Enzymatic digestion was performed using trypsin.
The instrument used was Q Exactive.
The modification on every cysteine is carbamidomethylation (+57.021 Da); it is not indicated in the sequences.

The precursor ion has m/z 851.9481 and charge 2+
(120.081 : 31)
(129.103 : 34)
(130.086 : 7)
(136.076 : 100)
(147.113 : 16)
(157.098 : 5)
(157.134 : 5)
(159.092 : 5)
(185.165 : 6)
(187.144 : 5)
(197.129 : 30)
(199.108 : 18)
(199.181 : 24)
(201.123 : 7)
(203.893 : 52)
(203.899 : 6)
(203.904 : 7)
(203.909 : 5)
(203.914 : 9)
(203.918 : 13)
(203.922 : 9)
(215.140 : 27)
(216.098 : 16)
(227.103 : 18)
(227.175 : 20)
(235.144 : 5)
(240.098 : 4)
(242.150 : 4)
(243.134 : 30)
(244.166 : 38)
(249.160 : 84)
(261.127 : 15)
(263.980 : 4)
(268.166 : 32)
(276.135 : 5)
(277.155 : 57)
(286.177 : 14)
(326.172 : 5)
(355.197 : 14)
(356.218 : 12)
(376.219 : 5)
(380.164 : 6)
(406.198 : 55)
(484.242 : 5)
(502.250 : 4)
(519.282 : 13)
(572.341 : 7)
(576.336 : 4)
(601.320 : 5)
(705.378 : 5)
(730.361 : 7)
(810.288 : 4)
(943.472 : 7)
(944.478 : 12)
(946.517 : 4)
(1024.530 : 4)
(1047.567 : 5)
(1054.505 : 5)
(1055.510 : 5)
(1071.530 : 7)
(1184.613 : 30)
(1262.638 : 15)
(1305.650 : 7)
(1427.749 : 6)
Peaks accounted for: y1 at 147.113 | y2 at 244.166 | y4 at 502.250 | y5 at 601.320 | y6 at 730.361 | y8 at 943.472 | y9 at 1071.530 | y10 at 1184.613 | b2 at 277.155 | b3 at 406.198 | b4 at 519.282 | y1-H2O at 129.103 | y1-NH3 at 130.086 | y3-H2O at 355.197 | y4-H2O at 484.242 | y9-NH3 at 1054.505 | a2 at 249.160 | int EP-CO at 199.108 | int IL-CO at 199.181 | int LE-CO at 215.140 | int EP at 227.103 | int IL at 227.175 | int LQ at 242.150 | int LE at 243.134 | int LEI at 356.218 | imm. Y at 136.076 | y9-NH3 isotope at 1055.510
Proposed sequence: YLEILQNVEVEEPK
Conf.: near certain
Also possible: none close
PTMs: none; Error: -0.5 ppm; Measured neutral mass: 1701.882 Da